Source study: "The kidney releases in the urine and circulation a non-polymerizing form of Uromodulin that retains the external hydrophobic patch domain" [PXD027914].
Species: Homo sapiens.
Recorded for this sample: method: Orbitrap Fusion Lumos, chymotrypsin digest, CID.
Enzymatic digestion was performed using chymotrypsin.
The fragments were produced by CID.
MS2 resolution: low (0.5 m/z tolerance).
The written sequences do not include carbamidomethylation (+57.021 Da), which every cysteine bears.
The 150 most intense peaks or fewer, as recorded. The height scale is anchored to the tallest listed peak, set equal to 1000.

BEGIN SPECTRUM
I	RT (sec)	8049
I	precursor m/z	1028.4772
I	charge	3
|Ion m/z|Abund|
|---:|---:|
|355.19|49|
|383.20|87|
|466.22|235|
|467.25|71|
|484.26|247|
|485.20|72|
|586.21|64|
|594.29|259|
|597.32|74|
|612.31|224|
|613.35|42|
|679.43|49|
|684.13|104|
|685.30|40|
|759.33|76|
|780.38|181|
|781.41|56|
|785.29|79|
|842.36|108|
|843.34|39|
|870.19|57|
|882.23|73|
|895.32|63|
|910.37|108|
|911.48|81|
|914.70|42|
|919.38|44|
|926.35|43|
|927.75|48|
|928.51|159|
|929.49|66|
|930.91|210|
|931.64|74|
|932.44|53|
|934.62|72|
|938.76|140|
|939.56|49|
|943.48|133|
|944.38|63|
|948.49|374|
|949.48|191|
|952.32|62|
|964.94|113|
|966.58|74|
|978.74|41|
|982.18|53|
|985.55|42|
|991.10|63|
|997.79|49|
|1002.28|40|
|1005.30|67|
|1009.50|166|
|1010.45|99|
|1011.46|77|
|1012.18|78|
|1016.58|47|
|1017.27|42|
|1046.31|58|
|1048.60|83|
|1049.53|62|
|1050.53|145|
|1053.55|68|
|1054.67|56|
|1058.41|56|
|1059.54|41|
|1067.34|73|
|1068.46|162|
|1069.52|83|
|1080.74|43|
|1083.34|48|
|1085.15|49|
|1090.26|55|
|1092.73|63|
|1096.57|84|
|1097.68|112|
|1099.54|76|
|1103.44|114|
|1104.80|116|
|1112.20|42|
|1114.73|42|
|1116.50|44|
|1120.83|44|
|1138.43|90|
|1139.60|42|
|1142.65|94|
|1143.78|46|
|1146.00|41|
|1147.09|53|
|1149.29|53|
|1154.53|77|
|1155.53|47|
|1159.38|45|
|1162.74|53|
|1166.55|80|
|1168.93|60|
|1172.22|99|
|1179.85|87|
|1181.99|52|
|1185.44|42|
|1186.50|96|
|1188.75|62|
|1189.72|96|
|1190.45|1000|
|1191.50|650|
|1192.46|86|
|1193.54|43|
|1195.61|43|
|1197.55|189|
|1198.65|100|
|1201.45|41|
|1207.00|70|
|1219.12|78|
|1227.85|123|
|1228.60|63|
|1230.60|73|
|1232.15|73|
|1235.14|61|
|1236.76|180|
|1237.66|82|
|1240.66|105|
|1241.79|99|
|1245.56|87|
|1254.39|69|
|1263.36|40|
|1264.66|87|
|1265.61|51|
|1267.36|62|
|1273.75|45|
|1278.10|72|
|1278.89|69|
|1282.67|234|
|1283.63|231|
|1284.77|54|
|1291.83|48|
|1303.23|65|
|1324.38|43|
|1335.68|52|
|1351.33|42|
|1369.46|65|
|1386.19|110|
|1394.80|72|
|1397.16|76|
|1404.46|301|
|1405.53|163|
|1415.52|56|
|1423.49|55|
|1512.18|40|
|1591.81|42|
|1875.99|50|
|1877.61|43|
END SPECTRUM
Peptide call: (pyro)-QSALTQPPSASGSLGQSVTISCTGTSSDVGGY
Probability correct: 0.90
Chemical formula: C127H203N35O52S | Theoretical neutral mass: 3082.4037 Da | Intensity explained: 28% | Backbone bonds with an ion: 11 of 31 | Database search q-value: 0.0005 | Protein match: Immunoglobulin lambda-1 light chain (P0DOX8) | Position in protein: 1-32 | Organism: Homo sapiens | Order not shown by the fragments: Q1-L4, P7-S13, L14-V18, T19-I20, T25-S26, S27-Y32
Peak annotations:
383.20  b4
466.22  b5-H2O
484.26  b5
485.20  b5 13C
594.29  b6-H2O
597.32  y6
612.31  b6
613.35  b6 13C
785.29  y8
842.36  y9
843.34  y9 13C
943.48  y10
944.38  y10 13C
1103.44  y11
1190.45  y12
1191.50  y12 13C
1195.61  b13
1404.46  y14
1405.53  y14 13C
1875.99  b20-H2O